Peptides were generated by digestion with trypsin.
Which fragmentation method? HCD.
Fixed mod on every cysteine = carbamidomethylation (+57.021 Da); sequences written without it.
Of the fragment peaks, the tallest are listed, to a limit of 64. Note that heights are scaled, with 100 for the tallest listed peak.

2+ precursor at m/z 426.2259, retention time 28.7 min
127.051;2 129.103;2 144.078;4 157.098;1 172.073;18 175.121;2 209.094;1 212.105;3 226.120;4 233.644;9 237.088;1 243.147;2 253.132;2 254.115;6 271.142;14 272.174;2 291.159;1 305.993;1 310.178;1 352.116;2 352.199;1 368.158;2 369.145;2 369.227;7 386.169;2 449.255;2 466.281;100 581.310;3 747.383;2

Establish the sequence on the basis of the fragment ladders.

Taking the precursor at m/z 426.2259 with its charge of 2+, we get a neutral mass of 850.437 Da.

y series, C-terminal residue first, counted from water plus a proton (19.018):
y1 175.121: +156.103 = R
y2 272.174: +97.053 = P
y3 369.227: +97.053 = P
y4 466.281: +97.054 = P
y5 581.310: +115.029 = D
Step from the final y ion to the whole peptide (MH+): 270.13 = a mass that would fit N + R

In the b series, reading runs from the N-terminus and begins at a proton (1.007):
b2 172.073: +171.066 = a mass that would fit G + N
b3 271.142: +99.069 = V
b4 386.169: +115.027 = D

Combined: [171.066 Da]VDPPPR. These steps give only the mass of each gap.

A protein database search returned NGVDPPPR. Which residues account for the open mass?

171.066 Da is NG, whose residues add up to 171.064.
The peptide's calculated mass is 850.430 Da.

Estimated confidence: confident
Peak labels:
129.103: internal-GV-CO
144.078: a2
157.098: internal-GV
172.073: b2
175.121: y1
233.644: y4++
243.147: a3
253.132: b3-H2O
254.115: b3-NH3
271.142: b3
272.174: y2
291.159: y5++
352.199: y3-NH3
368.158: b4-H2O
369.145: b4-NH3
369.227: y3
386.169: b4
449.255: y4-NH3
466.281: y4
581.310: y5